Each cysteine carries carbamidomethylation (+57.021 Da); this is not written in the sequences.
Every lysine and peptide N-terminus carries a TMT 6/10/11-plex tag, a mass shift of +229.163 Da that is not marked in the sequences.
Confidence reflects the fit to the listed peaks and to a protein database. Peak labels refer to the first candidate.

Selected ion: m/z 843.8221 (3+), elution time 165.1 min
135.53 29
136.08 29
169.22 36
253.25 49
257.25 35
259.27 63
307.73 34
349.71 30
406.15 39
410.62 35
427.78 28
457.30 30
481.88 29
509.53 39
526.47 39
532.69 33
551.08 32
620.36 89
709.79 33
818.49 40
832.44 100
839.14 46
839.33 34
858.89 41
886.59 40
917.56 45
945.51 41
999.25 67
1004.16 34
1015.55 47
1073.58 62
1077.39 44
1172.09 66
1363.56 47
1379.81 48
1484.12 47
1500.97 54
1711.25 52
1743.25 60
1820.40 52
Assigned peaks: 818.49 -> y6+, 917.56 -> y7+ +V, 457.30 -> b2+ +NL, 620.36 -> b3+ +Y, 832.44 -> b5+ +PD, 945.51 -> b6+ +L, 1073.58 -> b7+ +Q, 136.08 -> Y immonium
Peptide: NLYPDLQVIGGNVVTAAQAK, probable, 90%
Modifications: only the fixed ones
Chemical formula: C108[13C]8H191N27[15N]2O33
Bond coverage: 7 of 19
From protein: IMP dehydrogenase (MGAL_10B030370, A0A8B6DU64)

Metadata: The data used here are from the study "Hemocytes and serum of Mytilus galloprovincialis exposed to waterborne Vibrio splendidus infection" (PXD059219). Source species: Mytilus galloprovincialis. The sample: run type: fraction series; material: hemocytes; tmt mix: 5 control and 5 Vibrio splendidus infected pools; fraction: high pH fraction 7. The peptides come from proteins digested with trypsin. Mass spectrometer: LTQ Orbitrap Elite.